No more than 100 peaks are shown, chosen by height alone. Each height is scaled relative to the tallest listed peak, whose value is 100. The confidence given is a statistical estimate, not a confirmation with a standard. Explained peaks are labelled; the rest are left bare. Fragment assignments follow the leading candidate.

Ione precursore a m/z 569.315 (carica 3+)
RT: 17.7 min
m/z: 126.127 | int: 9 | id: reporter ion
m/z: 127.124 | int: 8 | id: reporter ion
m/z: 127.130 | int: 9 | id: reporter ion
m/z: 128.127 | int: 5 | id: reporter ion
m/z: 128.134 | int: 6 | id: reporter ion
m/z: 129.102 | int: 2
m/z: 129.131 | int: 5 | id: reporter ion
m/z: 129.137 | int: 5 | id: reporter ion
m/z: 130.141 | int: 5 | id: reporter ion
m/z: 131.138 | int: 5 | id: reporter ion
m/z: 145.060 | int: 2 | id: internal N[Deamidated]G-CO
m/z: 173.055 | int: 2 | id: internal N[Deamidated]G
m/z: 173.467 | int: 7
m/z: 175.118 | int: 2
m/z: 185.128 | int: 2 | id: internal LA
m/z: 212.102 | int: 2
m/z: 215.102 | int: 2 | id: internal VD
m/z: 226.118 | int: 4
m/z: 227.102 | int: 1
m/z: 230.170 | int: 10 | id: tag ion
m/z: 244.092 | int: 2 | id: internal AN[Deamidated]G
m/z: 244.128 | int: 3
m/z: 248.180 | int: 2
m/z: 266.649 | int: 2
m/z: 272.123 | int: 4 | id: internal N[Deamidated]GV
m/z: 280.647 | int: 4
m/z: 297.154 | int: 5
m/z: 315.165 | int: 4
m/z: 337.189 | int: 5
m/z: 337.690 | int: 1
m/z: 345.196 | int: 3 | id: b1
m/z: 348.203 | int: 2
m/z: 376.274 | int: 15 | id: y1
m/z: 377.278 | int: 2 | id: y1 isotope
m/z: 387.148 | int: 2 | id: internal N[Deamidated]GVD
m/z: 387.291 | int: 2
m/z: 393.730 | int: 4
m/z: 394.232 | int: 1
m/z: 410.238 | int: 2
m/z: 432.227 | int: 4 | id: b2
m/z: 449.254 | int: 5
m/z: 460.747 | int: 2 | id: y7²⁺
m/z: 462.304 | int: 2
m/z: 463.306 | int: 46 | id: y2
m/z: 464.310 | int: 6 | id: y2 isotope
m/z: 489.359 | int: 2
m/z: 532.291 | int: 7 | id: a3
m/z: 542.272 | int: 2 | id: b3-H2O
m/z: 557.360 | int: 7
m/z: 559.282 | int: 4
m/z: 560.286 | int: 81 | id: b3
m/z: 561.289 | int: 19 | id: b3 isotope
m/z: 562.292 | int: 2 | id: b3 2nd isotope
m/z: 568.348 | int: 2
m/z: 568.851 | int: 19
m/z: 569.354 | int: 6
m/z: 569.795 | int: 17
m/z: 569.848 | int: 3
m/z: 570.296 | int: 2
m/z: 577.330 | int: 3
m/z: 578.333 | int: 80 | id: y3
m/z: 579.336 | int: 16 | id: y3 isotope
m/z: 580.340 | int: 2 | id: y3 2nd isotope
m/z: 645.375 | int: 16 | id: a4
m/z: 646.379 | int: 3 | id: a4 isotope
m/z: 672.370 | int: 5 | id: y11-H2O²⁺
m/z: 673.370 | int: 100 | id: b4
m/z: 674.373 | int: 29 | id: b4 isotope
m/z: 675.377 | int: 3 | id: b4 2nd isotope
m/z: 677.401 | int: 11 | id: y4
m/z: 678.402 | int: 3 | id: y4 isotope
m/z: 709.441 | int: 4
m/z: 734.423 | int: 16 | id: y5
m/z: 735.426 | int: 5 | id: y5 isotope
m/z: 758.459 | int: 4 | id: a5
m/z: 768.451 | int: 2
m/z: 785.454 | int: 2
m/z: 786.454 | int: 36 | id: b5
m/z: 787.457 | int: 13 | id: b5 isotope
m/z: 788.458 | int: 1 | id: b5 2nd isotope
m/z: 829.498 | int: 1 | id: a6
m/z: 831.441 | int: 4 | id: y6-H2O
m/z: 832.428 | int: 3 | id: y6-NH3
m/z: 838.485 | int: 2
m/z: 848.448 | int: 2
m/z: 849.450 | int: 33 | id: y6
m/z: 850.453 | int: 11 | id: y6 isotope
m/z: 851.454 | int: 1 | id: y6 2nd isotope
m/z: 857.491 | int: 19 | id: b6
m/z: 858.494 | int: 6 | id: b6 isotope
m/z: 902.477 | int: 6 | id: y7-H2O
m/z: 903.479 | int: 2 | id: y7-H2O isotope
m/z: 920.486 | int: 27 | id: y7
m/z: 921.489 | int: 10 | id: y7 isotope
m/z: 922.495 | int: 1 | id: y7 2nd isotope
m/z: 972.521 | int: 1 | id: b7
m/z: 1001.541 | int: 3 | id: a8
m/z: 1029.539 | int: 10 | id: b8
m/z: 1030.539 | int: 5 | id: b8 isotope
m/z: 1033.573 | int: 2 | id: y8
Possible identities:
  [TMT6plex]-DSQILAN[Deamidated]GVDSK[TMT6plex] (confidence 0.99)
Modifications: a TMT 6/10/11-plex tag on the N-terminus, deamidation on N7 and a TMT 6/10/11-plex tag on K12
Monoisotopic mass: 1704.9300 Da
Bonds covered: 11 of 11
Residues whose order the peaks leave open: none

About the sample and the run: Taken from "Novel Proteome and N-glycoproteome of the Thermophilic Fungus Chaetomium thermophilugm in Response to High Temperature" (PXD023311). Taxon: Thermochaetoides thermophila. Recorded for this sample: strain: CGMCC 3.17990; material: mycelium; medium: CCM medium; time: 3 days growth; temperature: 30, 50 and 55 °C mixed in one TMT set; fraction: 6. Proteins were cut into peptides with trypsin. Setup: Q Exactive Plus, HCD.